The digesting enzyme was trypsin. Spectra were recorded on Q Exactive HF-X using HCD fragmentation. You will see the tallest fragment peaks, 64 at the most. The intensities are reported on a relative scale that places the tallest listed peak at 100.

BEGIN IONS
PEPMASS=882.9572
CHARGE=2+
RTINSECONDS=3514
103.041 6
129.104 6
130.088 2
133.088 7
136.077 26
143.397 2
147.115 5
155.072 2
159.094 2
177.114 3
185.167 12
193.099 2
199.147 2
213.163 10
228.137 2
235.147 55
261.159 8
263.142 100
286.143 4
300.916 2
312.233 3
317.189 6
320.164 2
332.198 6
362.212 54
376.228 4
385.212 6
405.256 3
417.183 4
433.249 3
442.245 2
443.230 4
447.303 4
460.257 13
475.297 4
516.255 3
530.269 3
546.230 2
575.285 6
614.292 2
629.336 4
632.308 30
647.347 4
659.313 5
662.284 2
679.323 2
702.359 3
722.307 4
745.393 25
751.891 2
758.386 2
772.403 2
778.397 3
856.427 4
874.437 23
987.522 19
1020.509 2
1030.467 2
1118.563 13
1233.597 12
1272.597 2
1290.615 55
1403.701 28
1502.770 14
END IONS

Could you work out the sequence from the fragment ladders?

Precursor m/z 882.9572, charge 2+, neutral mass 1763.900 Da.

In the y series, reading runs from the C-terminus and begins at water plus a proton (19.018):
y1 147.115: +128.097 = K
y2 261.159: +114.044 = N
y3 332.198: +71.039 = A
y4 460.257: +128.059 = Q
y5 575.285: +115.028 = D
y6 632.308: +57.023 = G
y7 745.393: +113.085 = L/I
y8 874.437: +129.044 = E
y9 987.522: +113.085 = L/I
y10 1118.563: +131.041 = M
y11 1233.597: +115.034 = D
y12 1290.615: +57.018 = G
y13 1403.701: +113.086 = L/I
y14 1502.770: +99.069 = V
Last y -> MH+ (whole peptide): 262.14 = a gap that may be V + Y (this step gives no order)

Beginning at a proton (1.007), read the b ions from the N-terminus:
b2 263.142: +262.135 = a gap that may be V + Y (this step gives no order)
b3 362.212: +99.070 = V
b4 475.297: +113.085 = L/I
b6 647.347: +172.050 = a gap that may be D + G (this step gives no order)
b7 778.397: +131.050 = M

Reading, N- to C-terminus: [262.135 Da]VLGDMLELGDQANK (unresolved stretches are given as masses). L is written for L/I.

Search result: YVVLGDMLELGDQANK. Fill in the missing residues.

262.135 Da is YV, whose residues add up to 262.132.
The peptide's calculated mass is 1763.876 Da.

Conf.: confident, 99%
Fragment assignments: {"y1-H2O": 129.104, "y1-NH3": 130.088, "imm Y": 136.077, "y1": 147.115, "internal VL-CO": 185.167, "internal VV": 199.147, "internal VL": 213.163, "a2": 235.147, "y2": 261.159, "b2": 263.142, "internal LGD": 286.143, "internal VVL": 312.233, "y3": 332.198, "b3": 362.212, "internal VLGD": 385.212, "internal LGDM": 417.183, "y4-H2O": 442.245, "y4-NH3": 443.230, "a4": 447.303, "y4": 460.257, "b4": 475.297, "y5": 575.285, "y6-H2O": 614.292, "b6-H2O": 629.336, "y6": 632.308, "b6": 647.347, "y13++": 702.359, "y7": 745.393, "y14++": 751.891, "b7": 778.397, "y8-H2O": 856.427, "y8": 874.437, "y9": 987.522, "y10": 1118.563, "y11": 1233.597, "y12-H2O": 1272.597, "y12": 1290.615, "y13": 1403.701, "y14": 1502.770}